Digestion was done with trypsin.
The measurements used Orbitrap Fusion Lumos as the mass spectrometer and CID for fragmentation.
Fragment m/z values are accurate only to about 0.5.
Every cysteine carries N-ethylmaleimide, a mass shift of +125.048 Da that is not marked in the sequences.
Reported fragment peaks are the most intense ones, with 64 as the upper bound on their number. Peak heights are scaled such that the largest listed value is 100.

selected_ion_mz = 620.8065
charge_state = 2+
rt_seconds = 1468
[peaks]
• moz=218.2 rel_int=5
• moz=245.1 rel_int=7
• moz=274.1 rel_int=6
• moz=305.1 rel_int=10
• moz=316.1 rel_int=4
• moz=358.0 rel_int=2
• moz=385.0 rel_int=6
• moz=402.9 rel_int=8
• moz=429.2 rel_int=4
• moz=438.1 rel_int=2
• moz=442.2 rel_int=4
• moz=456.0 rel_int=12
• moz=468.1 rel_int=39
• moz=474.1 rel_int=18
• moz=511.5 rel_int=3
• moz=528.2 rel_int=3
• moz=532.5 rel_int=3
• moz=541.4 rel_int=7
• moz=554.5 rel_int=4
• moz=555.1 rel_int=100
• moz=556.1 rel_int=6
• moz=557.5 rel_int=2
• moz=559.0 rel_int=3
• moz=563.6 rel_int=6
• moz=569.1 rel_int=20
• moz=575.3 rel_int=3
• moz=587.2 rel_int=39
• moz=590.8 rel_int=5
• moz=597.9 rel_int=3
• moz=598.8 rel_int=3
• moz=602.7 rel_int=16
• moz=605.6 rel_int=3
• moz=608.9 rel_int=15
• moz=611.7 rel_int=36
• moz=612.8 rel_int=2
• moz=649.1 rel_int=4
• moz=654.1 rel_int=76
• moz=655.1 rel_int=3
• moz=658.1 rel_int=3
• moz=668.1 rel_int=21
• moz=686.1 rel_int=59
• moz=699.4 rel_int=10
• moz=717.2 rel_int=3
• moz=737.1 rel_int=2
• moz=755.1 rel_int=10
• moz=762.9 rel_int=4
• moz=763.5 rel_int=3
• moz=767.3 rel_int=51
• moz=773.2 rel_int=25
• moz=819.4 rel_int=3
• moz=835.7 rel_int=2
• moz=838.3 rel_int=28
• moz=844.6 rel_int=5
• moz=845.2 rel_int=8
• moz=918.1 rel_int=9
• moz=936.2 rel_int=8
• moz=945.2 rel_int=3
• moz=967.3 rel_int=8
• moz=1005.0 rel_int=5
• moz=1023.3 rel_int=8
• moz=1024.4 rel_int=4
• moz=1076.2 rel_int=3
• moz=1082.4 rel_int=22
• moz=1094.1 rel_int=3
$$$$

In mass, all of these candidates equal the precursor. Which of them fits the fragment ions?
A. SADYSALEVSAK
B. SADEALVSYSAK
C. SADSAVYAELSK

Select B (SADEALVSYSAK).

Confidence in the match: 0.99
Assignments: y3+ = 305.1, b4-H2O+ = 385.0, b4+ = 402.9, b5-H2O+ = 456.0, y4+ = 468.1, b5+ = 474.1, y5+ = 555.1, y5+ iso1 = 556.1, b6-H2O+ = 569.1, b6+ = 587.2, precursor-H2O++ = 611.7, y6+ = 654.1, y6+ iso1 = 655.1, a7+ = 658.1, b7-H2O+ = 668.1, b7+ = 686.1, b8-H2O+ = 755.1, y7+ = 767.3, b8+ = 773.2, y8+ = 838.3, b9+ = 936.2, y9+ = 967.3, b10+ = 1023.3, b10+ iso1 = 1024.4, y10+ = 1082.4